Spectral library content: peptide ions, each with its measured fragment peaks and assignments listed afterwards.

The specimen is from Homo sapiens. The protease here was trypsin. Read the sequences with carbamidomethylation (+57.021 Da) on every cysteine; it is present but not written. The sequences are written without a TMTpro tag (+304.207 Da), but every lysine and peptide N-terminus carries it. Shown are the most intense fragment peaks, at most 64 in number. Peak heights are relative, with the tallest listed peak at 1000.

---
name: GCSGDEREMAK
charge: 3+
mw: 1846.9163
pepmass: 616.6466
peaks:
  101.071: 80
  102.055: 99  # imm. E
  110.072: 389
  115.087: 186
  167.118: 66
  173.149: 127
  175.119: 112
  195.113: 109
  226.119: 277
  230.170: 572
  235.119: 126
  251.114: 82
  266.150: 71
  269.124: 83
  305.215: 312  # intact tag
  335.207: 77
  354.178: 170
  355.265: 64
  362.236: 103  # b1
  363.204: 129
  368.760: 77
  388.288: 162
  398.167: 61
  451.320: 374  # y1
  469.774: 141  # y5++
  508.342: 167
  522.268: 89  # b2
  522.357: 216  # y2
  525.291: 97  # y6-H2O++
  533.748: 72  # b7++
  536.361: 69
  576.865: 189
  584.810: 82
  609.299: 81  # b3
  635.283: 107
  653.396: 132  # y3
  666.317: 104  # b4
  737.517: 596
  781.347: 657  # b5
  782.440: 103  # y4
  809.885: 64
  845.405: 165
  892.434: 60
  895.446: 152
  909.459: 74
  910.460: 282
  912.467: 420
  1067.585: 1000  # y6
  1099.714: 215
  1260.503: 66
  1415.627: 130
  1461.635: 83
  1515.646: 77
  1520.666: 175
  1531.674: 199
  1533.667: 609
  1537.693: 675
  1539.687: 728
  1561.664: 86
  1566.688: 139
  1568.685: 111
  1672.772: 62
  1675.787: 150
  1690.795: 461
Estimated probability: 99%

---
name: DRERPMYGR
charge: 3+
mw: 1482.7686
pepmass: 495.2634
peaks:
  100.051: 53
  112.087: 389  # imm. R-NH3
  113.071: 94
  115.087: 408
  116.071: 119
  120.069: 49
  136.076: 470  # imm. Y
  153.102: 57
  157.108: 226  # y1-H2O
  172.108: 130
  175.119: 588  # y1
  201.106: 116
  215.114: 148  # y2-NH3
  226.119: 54
  229.101: 169
  230.170: 62
  232.140: 135  # y2
  269.125: 67
  378.177: 141  # y3-NH3
  392.163: 67  # internal PMY
  395.204: 148  # y3
  400.230: 51
  420.241: 344  # b1
  422.733: 72  # b4-NH3++
  431.246: 47  # b4++
  576.342: 75  # b2
  605.286: 48
  606.269: 103  # y5-NH3
  623.297: 82  # y5
  737.377: 51
  762.371: 122  # y6-NH3
  779.398: 249  # y6
  819.464: 118
  848.409: 49
  866.418: 51
  890.431: 97  # y7-H2O
  891.414: 116  # y7-NH3
  908.441: 275  # y7
  1004.509: 138
  1022.520: 322
  1030.487: 121
  1044.558: 74
  1047.514: 442  # y8-NH3
  1051.480: 107
  1064.542: 273  # y8
  1072.553: 75  # b6-NH3
  1125.520: 60
  1137.525: 77
  1144.531: 71
  1149.526: 67
  1167.540: 54
  1207.622: 64
  1245.587: 1000
  1251.607: 158
  1263.602: 96
  1276.596: 92
  1281.614: 90
  1305.627: 146
  1327.677: 178
  1405.733: 61
  1423.745: 289
  1441.754: 357
  1448.738: 261
  1465.766: 704
Estimated probability: 99%

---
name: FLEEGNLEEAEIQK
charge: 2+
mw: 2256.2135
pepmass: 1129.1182
peaks:
  102.055: 30  # imm. E
  110.072: 91
  120.081: 35  # imm. F
  173.150: 95
  175.112: 68
  176.160: 117
  201.079: 27
  222.150: 27
  225.116: 28
  227.096: 48
  228.821: 54
  230.153: 27
  230.170: 854
  243.134: 85  # internal LE
  248.189: 27
  259.092: 113  # internal EE
  298.138: 43
  304.210: 27
  304.229: 27
  305.215: 655  # intact tag
  314.170: 28  # internal AEI
  330.129: 109  # internal EEA
  388.288: 222
  404.266: 48
  424.287: 378  # a1
  441.162: 27
  451.320: 776  # y1
  452.251: 32
  452.283: 1000  # b1
  525.230: 46
  537.369: 110  # a2
  554.305: 34
  554.802: 107
  561.366: 77  # y2-H2O
  565.367: 409  # b2
  578.377: 27
  579.379: 485  # y2
  666.410: 75  # a3
  692.462: 355  # y3
  694.409: 490  # b3
  743.461: 27
  795.457: 28  # a4
  803.493: 34  # y4-H2O
  821.500: 110  # y4
  823.453: 250  # b4
  880.472: 177  # b5
  892.544: 198  # y5
  965.516: 88
  994.515: 379  # b6
  1021.582: 40  # y6
  1053.189: 27
  1068.178: 27
  1080.599: 41
  1107.589: 122  # b7
  1150.626: 33  # y7
  1236.630: 102  # b8
  1365.671: 136  # b9
  1435.764: 34
  1437.723: 74
  1565.757: 42  # b11
  1566.774: 214
  1666.867: 27
  1679.846: 30
  2104.093: 46
Estimated probability: 99%